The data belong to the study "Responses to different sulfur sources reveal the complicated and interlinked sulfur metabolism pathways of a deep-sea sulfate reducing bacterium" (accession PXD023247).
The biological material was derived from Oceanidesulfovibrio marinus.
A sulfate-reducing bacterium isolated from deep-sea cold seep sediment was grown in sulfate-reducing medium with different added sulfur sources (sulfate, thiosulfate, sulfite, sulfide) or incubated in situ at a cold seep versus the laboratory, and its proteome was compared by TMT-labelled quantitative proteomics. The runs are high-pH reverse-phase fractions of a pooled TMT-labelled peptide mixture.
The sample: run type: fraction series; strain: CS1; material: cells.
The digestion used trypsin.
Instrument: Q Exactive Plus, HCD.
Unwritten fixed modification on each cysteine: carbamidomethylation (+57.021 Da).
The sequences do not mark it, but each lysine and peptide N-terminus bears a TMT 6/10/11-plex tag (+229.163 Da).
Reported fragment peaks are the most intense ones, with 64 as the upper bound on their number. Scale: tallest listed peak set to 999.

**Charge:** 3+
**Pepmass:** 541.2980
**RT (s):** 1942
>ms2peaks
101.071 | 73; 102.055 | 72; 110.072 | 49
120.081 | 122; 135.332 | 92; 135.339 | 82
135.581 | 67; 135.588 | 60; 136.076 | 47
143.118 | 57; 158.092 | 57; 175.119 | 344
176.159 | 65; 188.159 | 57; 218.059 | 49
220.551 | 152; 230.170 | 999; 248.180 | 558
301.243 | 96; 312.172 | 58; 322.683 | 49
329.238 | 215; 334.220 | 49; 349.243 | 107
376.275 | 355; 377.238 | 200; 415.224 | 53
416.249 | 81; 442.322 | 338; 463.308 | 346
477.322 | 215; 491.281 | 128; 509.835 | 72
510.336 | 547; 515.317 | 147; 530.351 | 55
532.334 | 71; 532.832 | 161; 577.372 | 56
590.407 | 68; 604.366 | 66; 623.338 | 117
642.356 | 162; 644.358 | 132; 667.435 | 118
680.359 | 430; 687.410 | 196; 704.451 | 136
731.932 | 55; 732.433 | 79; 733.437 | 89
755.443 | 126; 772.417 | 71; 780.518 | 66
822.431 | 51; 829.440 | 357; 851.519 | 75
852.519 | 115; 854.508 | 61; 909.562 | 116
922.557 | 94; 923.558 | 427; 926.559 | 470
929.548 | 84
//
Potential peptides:
#1 WVEQGIGCSK, probability 99%
Molecular formula: C66[13C]8H118N16[15N]2O20S
Explained intensity: 32%
Bond coverage: 9 of 9
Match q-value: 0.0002
Order taken from the database: none
Annotated peaks:
101.071: immonium Q
102.055: immonium E
230.170: tag ion
312.172: y3^2
376.275: y1
416.249: b1
463.308: y2
515.317: b2
623.338: y3
644.358: b3
680.359: y4
772.417: b4
829.440: b5